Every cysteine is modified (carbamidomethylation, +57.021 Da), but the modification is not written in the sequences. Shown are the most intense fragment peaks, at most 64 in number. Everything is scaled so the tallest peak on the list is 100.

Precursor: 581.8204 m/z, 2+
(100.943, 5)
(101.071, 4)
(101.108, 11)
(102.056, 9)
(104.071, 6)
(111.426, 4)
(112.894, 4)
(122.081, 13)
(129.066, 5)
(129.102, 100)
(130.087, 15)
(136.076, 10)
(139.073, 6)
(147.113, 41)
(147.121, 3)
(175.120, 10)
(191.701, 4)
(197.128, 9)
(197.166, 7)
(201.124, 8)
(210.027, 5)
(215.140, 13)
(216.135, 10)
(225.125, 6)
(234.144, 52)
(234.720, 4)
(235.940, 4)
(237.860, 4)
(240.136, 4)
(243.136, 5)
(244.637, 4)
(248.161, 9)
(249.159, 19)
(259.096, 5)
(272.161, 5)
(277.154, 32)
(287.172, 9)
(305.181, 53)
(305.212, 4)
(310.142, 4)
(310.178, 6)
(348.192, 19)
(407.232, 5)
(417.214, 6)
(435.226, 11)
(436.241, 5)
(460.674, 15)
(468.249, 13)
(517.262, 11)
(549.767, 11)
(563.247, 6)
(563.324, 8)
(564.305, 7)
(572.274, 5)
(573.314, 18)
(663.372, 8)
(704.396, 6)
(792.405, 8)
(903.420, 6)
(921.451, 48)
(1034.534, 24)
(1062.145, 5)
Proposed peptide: KIEEVQSTTK
Posterior probability: 99%
Competing matches: nothing close
Modifications: none | Precursor mass error: +1.8 ppm | Matched intensity: 39% | Bonds covered: 8 of 9 | Neutral mass: 1161.626 Da
Assigned peaks: y1 (147.113) | y2 (248.161) | y4 (436.241) | y5 (564.305) | y6 (663.372) | y7 (792.405) | y8 (921.451) | y9 (1034.534) | y1-H2O (129.102) | y1-NH3 (130.087) | a1 (101.108) | prec-NH3++ (573.314) | imm Q (101.071) | imm E (102.056)

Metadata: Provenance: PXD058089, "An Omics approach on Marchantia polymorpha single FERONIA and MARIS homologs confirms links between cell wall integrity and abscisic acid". Organism(s): Marchantia polymorpha. Sample conditions: run type: fraction series; material: thallus with rhizoids; pooled conditions: Tak-1, Tak-2, Mpfer-1, Mpmri-1; extract: strong cation exchange fractionation; fraction: SCX fraction 6. The protease used was trypsin. The measurements used Q Exactive Plus as the mass spectrometer and HCD for fragmentation.